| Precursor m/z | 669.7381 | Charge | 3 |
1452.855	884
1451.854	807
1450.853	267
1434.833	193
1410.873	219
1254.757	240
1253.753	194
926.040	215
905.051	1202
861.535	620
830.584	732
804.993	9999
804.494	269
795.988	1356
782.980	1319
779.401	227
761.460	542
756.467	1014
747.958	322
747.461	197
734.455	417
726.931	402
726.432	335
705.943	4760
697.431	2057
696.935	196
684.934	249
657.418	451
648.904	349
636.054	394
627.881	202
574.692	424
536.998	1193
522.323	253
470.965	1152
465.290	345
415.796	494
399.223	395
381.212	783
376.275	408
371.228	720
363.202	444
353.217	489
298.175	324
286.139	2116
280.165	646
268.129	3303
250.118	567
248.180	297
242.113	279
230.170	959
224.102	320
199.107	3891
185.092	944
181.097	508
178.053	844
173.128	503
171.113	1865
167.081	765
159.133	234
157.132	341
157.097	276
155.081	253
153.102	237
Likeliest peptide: TPSLPTPPTREPK[+229.1629]K[+229.1629], probability 99%
Modifications: a TMT 6/10/11-plex tag on K13 and a TMT 6/10/11-plex tag on K14
Chemical formula: C85[13C]8H157N21[15N]2O25
Calculated monoisotopic mass: 2006.1930 Da
Source protein: Microtubule-associated protein tau (MAPT, P10636)
Location: 529-542
Residues the ladder does not order: P8-E11, P12-K13
Peak labels: 157.097: internal PS-CO, 167.081: internal PS-H2O, 171.113: a2, 181.097: b2-H2O, 185.092: internal PS, 199.107: b2, 230.170: tag ion, 268.129: b3-H2O, 280.165: internal PSL-H2O, 286.139: b3, 298.175: internal PSL, 371.228: a4, 376.275: y1, 381.212: b4-H2O, 399.223: b4, 415.796: y3++, 574.692: y11+++, 636.054: y13+++, 648.904: y7-NH3++, 657.418: y7++, 696.935: y8-H2O++, 697.431: y8-NH3++, 705.943: y8++, 747.461: y9-H2O++, 747.958: y9-NH3++, 756.467: y9++, 795.988: y10-H2O++, 804.993: y10++, 830.584: y3, 861.535: y11++, 905.051: y12++, 1410.873: y8

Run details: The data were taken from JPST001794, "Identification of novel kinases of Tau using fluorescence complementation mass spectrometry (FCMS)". The sample under study is from Homo sapiens. Experimental condition: treatment: in vitro phosphorylation by ZAP70. Digestion enzyme: trypsin.